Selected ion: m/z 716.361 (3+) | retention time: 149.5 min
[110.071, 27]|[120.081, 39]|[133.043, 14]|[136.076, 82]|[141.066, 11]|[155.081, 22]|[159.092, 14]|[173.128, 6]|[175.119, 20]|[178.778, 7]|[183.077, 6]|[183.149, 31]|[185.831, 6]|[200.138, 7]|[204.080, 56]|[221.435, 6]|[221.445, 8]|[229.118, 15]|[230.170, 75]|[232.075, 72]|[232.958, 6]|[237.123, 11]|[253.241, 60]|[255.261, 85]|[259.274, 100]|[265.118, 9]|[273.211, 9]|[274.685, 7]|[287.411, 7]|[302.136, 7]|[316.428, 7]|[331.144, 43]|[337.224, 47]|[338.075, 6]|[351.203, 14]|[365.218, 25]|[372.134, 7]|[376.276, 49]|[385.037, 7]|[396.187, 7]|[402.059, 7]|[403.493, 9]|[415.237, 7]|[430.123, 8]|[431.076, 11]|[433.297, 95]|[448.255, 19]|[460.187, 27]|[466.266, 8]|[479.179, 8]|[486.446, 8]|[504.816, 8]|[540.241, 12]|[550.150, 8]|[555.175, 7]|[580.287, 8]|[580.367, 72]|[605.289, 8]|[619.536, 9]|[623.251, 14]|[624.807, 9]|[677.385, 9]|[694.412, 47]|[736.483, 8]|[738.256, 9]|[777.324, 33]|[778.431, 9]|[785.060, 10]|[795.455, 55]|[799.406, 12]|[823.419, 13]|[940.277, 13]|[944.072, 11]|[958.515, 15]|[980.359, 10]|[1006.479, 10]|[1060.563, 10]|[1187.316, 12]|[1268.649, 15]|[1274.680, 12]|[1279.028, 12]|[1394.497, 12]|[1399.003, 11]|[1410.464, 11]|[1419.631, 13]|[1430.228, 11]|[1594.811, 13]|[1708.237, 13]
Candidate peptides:
* C[+57.0215]AVEYPGPITTYTNFGK[+229.1629] [99%]
Chemical formula: C95[13C]4H148N21[15N]O29S
Calculated mass: 2146.0608 Da
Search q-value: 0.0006
Protein match: SCP domain-containing protein (MGAL_10B089594, A0A8B6ETA0)
Location: 407-423
Residues the ladder does not order: C1-A2, P6-G7, P8-T11
Ions assigned: y1 376.276, y2 433.297, y3 580.367, y4 694.412, y5 795.455, y6 958.515, b2 232.075, b3 331.144, b4 460.187, b5 623.251, b7 777.324, y4-17 677.385, y5-17 778.431, a1 133.043, a2 204.080, int(PG) 155.081, int(VE) 229.118, int(TY-28) 237.123, int(TY) 265.118, int(PGPI) 365.218, int(PGPIT) 466.266, imm F 120.081, imm Y 136.076, tag ion 230.170

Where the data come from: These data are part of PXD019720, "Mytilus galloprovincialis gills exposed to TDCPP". The sample derives from Mytilus galloprovincialis. Peptides were produced with trypsin as the protease. Measured on LTQ Orbitrap Elite.